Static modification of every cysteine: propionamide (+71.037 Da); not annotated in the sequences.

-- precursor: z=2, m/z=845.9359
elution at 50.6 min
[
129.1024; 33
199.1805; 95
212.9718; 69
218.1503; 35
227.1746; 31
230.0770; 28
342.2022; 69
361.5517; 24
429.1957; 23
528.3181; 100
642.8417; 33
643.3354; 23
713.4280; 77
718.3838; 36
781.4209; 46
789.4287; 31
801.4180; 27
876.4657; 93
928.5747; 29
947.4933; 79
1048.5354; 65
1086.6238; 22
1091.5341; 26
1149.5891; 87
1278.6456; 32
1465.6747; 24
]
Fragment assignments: 218.1503 -> y2 +AK; 528.3181 -> y5 +PNV; 718.3838 -> y6 +W[Trp->Kynurenin]; 789.4287 -> y7 +A; 876.4657 -> y8 +S; 947.4933 -> y9 +A; 1048.5354 -> y10 +T; 1149.5891 -> y11 +T; 1278.6456 -> y12 +E; 227.1746 -> b2 +LI; 342.2022 -> b3 +D; 643.3354 -> b6 +AET; 129.1024 -> y1-H2O; 199.1805 -> a2; 429.1957 -> int IDAE
Peptide: LIDAETTASAW[Trp->Kynurenin]PNVAK, 90%
Mods: oxidation to kynurenine on W11
Elemental formula: C74H119N19O26
Share of listed intensity explained: 67%
Cleavages seen: 11 of 15
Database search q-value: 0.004
Protein match: Triokinase/FMN cyclase (TKFC, Q58DK4)
Precursor neutral mass: 1689.857 Da
Residues the ladder does not order: P12-V14, A15-K16

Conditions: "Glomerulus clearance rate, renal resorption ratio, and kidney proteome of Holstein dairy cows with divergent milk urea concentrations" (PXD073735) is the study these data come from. Species of origin: Bos taurus. Sample details: strain: German Holstein; material: kidney cortex and medulla; medium: total mixed ration, 15% crude protein. Digestion enzyme: trypsin. The data come from Q Exactive HF.